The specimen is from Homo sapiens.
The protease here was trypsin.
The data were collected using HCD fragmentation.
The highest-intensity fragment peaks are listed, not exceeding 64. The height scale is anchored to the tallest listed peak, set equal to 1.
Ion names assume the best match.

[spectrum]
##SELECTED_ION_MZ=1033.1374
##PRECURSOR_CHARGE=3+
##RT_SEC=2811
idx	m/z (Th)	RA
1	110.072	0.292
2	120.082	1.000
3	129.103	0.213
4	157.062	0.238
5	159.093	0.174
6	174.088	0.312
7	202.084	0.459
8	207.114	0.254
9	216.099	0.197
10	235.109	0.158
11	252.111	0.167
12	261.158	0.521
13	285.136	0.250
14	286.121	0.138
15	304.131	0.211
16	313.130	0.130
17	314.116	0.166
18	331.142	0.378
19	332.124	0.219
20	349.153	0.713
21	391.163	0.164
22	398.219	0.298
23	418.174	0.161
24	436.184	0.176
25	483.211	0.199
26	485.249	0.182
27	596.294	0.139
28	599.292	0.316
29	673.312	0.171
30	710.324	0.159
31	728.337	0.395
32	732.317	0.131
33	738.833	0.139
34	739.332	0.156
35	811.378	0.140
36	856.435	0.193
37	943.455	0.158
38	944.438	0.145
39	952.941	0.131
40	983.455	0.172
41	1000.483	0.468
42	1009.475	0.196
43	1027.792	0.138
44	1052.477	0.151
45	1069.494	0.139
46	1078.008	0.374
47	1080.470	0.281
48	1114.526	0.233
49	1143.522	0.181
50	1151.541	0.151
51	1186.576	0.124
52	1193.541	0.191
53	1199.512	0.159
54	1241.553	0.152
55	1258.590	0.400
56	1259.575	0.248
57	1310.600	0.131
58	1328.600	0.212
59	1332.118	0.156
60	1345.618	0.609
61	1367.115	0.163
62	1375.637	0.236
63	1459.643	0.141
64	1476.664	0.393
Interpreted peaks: 110.072 = imm. H; 120.082 = imm. F; 129.103 = y1-18; 159.093 = imm. W; 174.088 = a2; 202.084 = b2; 207.114 = internal-SF-28; 216.099 = internal-NT; 235.109 = internal-SF; 252.111 = internal-HN; 261.158 = y2; 285.136 = internal-FH; 331.142 = b3-18; 332.124 = b3-17; 349.153 = b3; 398.219 = y3; 418.174 = b4-18; 436.184 = b4; 485.249 = y4; 599.292 = y5; 673.312 = y13^2; 710.324 = y6-18; 728.337 = y6; 738.833 = y14^2; 739.332 = y14^2+i; 811.378 = b14^2; 856.435 = y7; 943.455 = y8; 952.941 = y18^2; 983.455 = y9-17; 1000.483 = y9; 1009.475 = y19^2; 1069.494 = y20-17^2; 1078.008 = y20^2; 1080.470 = b9; 1114.526 = y10; 1151.541 = y21^2; 1193.541 = b10; 1241.553 = y12-17; 1258.590 = y12; 1328.600 = y13-17; 1345.618 = y13; 1459.643 = y14-17; 1476.664 = y14
Top hit: NSFSSSWFHLNTNVMSGSNGSKENSHNK (99%)
Mods: none; Calculated mass: 3096.3744 Da; Intensity explained: 78%; Cleavages seen: 19 of 27; Species: Homo sapiens